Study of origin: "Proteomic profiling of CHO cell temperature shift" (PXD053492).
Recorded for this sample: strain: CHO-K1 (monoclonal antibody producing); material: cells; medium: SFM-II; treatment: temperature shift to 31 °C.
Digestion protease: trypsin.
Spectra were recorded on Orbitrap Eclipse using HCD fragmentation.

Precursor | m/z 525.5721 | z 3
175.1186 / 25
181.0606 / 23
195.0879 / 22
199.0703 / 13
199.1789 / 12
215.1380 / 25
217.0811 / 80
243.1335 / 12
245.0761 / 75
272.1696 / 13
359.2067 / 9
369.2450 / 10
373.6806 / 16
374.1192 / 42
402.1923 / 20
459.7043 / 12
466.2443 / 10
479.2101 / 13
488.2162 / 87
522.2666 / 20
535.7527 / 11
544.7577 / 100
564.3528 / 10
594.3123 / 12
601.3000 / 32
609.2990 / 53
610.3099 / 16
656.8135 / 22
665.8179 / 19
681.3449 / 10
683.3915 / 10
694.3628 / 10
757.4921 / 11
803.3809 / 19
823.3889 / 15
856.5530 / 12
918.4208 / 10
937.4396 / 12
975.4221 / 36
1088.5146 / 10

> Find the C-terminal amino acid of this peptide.
Arginine, R.

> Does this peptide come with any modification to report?
No, there is none to report.

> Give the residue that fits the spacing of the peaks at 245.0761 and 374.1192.
Spacing 129.0431 -> glutamate (E), residue mass 129.0426.

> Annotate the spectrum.
175.1186 [y1+], 272.1696 [y2+], 359.2067 [y3+], 522.2666 [y4+], 609.2990 [y5+], 373.6806 [y6++], 803.3809 [y7+], 402.1923 [y7++], 459.7043 [y8++], 975.4221 [y9+], 488.2162 [y9++], 1088.5146 [y10+], 544.7577 [y10++], 601.3000 [y11++], 665.8179 [y12++], 245.0761 [b2+], 374.1192 [b3+], 479.2101 [y9-H2O++], 535.7527 [y10-H2O++], 656.8135 [y12-H2O++], 217.0811 [a2+], 195.0879 [internal-GH], 215.1380 [internal-EL-CO], 243.1335 [internal-EL]

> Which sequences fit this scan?
DEELLGDGHSYSPR, 99%

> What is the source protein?
Proteasome subunit beta (Psmb4, G3H303), residues 118 to 131; it is shared, with other genes numbering 1.

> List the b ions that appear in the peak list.
b2 and b3.

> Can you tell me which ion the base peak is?
mz=544.7577; ion=y10++; description=the last 10 residues (LGDGHSYSPR), charge 2+

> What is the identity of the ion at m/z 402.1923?
mz=402.1923; ion=y7++; description=the last 7 residues (GHSYSPR), charge 2+